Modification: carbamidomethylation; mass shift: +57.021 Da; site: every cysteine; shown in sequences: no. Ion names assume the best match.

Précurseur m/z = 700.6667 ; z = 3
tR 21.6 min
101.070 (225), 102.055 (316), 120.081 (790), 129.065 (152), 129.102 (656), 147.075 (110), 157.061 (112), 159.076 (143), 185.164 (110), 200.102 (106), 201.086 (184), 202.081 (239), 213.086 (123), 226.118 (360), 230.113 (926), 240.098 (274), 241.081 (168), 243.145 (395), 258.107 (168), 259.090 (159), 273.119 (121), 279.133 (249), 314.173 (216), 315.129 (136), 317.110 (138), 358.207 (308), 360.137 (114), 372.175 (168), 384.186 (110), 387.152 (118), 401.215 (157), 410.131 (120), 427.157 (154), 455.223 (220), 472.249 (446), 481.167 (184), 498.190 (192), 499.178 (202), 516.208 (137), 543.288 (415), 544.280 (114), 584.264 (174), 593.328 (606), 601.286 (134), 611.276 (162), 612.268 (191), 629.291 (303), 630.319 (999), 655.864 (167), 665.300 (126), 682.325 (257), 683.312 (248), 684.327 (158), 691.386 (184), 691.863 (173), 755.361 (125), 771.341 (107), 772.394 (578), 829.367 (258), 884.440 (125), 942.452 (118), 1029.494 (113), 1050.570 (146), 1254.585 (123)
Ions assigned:
- 101.07: imm(Q)
- 102.06: imm(E)
- 129.07: int GA
- 159.08: int AS
- 200.10: int QA
- 201.09: int AE
- 202.08: b2
- 213.09: y2-NH3
- 230.11: y2
- 240.10: int EQ-H2O
- 241.08: int EE-H2O
- 243.15: int NK
- 258.11: int EQ
- 259.09: int EE
- 273.12: int SAN
- 314.17: int LAE
- 315.13: int DGAA
- 317.11: b3
- 358.21: y3
- 372.18: int ELE
- 387.15: int EEQ
- 401.22: int SANK
- 427.16: b5-H2O
- 455.22: y4-NH3
- 472.25: y4
- 498.19: b6-H2O
- 499.18: b6-NH3
- 516.21: b6
- 543.29: y5
- 611.28: b7-H2O
- 612.27: b7-NH3
- 629.29: b7
- 630.32: y6
- 684.33: y7-NH3
- 755.36: y8-NH3
- 772.39: y8
- 829.37: b9
- 942.45: b10
- 1029.49: y10
- 1254.59: y12-NH3
Putative IDs:
1. SNDGAALAELEEQAASANKPN | 99%
Calculated monoisotopic mass: 2098.9767 Da; Precursor error: +0.7 ppm; Share of listed intensity explained: 64%; Bond coverage: 13 of 20; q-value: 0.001; From protein: A-kinase anchor protein 4 (AKAP4, Q5JQC9); Taxon: Homo sapiens; Cleavage: one end was not made by the enzyme

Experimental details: This one is from Homo sapiens. Sample conditions: material: sperm; extract: acid-extracted protamines, gel bands of protamine 1 and 2. Enzymatic digestion was performed using chymotrypsin. The experiment used Orbitrap Fusion Lumos as its mass spectrometer.